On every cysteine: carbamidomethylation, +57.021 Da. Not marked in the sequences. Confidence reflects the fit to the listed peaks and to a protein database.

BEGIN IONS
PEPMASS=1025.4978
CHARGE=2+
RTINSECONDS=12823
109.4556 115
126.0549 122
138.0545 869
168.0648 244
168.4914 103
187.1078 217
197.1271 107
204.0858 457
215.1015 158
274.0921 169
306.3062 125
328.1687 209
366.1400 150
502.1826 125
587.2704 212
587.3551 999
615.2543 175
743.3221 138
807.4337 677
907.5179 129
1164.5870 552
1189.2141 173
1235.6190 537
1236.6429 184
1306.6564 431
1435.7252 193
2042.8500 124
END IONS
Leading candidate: DVDDGLQAAEEVGYPVMIK via the M+1 peak - probable
PTMs: none; Chemical formula: C89H141N21O32S; Theoretical neutral mass: 2047.9772 Da; Share of listed intensity explained: 56%; Bonds covered: 8 of 18; Protein's organism: Homo sapiens
Annotation:
| m/z | ion |
|---|---|
| 587.3551 | y5 |
| 807.4337 | y7 |
| 1164.5870 | y10 |
| 1235.6190 | y11 |
| 1306.6564 | y12 |
| 187.1078 | a2 |
| 328.1687 | internal-PVM |
| 615.2543 | b6 |
| 215.1015 | b2 |
| 743.3221 | b7 |
| 502.1826 | b5 |
| 197.1271 | internal-PV |

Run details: Material from Homo sapiens was analysed. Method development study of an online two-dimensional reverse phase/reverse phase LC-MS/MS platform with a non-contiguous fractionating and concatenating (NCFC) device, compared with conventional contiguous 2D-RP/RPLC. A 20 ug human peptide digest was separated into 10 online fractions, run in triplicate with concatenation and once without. The sample: fraction: 01. The peptides result from digestion with trypsin. Fragmentation was done with HCD.